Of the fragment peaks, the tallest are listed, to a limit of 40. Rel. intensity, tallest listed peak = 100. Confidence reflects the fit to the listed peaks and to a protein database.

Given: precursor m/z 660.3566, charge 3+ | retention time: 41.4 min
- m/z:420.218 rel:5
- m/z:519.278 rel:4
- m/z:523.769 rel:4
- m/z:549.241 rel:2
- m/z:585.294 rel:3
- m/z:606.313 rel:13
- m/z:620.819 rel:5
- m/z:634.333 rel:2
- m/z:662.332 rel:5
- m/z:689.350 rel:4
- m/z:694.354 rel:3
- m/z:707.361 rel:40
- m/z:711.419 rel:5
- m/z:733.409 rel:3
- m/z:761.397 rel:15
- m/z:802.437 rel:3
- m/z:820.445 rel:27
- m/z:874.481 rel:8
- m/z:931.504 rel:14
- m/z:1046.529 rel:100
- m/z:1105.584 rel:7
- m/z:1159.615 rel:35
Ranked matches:
- DGYGRLVLGDIITSVN[+0.9840]GTK [95%]
Elemental formula: C86H143N23O30; Calculated mass: 1978.0371 Da; Precursor neutral mass: 1978.048 Da
Annotated peaks: y(5) = 519.278; y(6) = 606.313; y(7) = 707.361; y(8) = 820.445; y(11) = 1105.584; b(5) = 549.241; b(6) = 662.332; b(7) = 761.397; b(8) = 874.481; b(9) = 931.504; b(10) = 1046.529; b(10)++ = 523.769; b(11) = 1159.615; y(7)-H2O = 689.350; y(8)-H2O = 802.437; a(6) = 634.333

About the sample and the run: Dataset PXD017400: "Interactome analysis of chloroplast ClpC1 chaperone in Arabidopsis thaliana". Sample organism: Arabidopsis thaliana. Experimental condition: material: rosette leaf, StrepTactin affinity eluate. Cleavage enzyme: trypsin. The instrument used was Q Exactive.